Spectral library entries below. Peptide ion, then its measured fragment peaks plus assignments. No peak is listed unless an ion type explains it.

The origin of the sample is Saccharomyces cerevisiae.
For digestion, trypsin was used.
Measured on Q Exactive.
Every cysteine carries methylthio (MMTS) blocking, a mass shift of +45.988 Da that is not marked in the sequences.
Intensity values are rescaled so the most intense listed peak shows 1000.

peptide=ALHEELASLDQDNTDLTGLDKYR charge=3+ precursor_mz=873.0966
187.144,587 internal LT-CO
215.138,296 internal LT
267.106,193 internal HE
322.186,742 b3
359.117,190 internal DQD
451.231,355 b4
466.277,599 y3
580.274,306 b5
581.293,208 y4
693.355,295 b6
751.409,884 y6
764.394,588 b7
852.454,1000 y7
965.536,824 y8
1079.538,217 b10
1080.557,633 y9
1189.570,368 b11-H2O
1295.656,226 y11
1296.653,244 y11 iso1
1410.678,313 y12
Confidence: 99%

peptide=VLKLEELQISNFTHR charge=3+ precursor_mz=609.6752
175.119,338 y1
185.164,272 a2
312.177,61 y2
372.174,62 internal LEE
413.224,193 y3
560.291,154 y4
674.330,260 y5
712.419,150 b6
761.366,1000 y6
825.506,162 b7
874.450,528 y7
953.564,104 b8
985.483,62 y8-NH3
1002.509,131 y8
Confidence: 99%